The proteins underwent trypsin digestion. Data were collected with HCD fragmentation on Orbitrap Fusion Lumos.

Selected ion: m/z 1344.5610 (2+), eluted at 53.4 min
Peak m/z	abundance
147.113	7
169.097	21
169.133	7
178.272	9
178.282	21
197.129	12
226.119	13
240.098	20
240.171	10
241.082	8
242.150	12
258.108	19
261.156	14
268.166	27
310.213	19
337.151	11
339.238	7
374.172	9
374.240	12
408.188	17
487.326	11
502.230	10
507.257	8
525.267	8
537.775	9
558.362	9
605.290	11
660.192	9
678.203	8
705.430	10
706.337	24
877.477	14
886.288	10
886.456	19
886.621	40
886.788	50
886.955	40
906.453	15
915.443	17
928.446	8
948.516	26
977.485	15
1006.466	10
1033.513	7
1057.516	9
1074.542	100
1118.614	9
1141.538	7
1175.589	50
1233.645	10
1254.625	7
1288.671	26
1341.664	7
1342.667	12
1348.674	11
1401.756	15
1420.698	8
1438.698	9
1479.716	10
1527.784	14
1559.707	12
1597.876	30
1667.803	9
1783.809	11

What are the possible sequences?
- GSC(cam)EDEPMDSTMDDAVAGDFALINK - 99%

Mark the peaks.
y9 948.52
y8 877.48
y2 261.16
y3 374.24
y4 487.33
y13 1348.67
y14 1479.72
y6 705.43
y12 1233.65
b6-H2O 660.19
y11 1118.61
y16 1667.80
y5 558.36
b6 678.20
y1 147.11